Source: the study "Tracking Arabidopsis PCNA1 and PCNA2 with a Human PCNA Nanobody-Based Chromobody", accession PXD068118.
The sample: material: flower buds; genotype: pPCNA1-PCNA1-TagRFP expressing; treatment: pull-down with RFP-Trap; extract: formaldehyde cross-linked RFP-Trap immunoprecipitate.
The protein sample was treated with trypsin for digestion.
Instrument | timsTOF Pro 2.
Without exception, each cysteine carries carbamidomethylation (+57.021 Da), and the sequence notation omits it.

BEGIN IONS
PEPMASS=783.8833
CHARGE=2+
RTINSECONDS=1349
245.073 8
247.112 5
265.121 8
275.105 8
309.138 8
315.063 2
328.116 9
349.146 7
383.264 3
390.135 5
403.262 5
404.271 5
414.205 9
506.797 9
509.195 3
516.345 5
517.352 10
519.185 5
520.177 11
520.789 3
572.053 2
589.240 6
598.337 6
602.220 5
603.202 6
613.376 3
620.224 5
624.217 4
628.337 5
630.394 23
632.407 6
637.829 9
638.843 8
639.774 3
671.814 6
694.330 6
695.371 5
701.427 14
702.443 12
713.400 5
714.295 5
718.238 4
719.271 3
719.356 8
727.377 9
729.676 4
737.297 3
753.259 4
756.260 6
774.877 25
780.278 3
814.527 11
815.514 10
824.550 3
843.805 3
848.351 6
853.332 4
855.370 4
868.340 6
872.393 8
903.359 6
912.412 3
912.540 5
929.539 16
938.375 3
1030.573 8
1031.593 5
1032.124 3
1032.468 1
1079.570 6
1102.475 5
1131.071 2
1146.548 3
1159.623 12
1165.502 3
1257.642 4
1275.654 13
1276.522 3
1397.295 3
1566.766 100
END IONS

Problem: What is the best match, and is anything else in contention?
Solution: EYDETDLANIQKK, very high, 99%

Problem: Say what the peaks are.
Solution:
ion	m/z
a2	265.121
b2-H2O	275.105
b3-H2O	390.135
y3	403.262
y9-H2O++	506.797
y4	516.345
y5-NH3	613.376
b5-H2O	620.224
y5	630.394
y11++	637.829
y6	701.427
y12++	719.356
b6	753.259
precursor-H2O++	774.877
y7	814.527
y8	929.539
y9	1030.573
y10	1159.623
y11-NH3	1257.642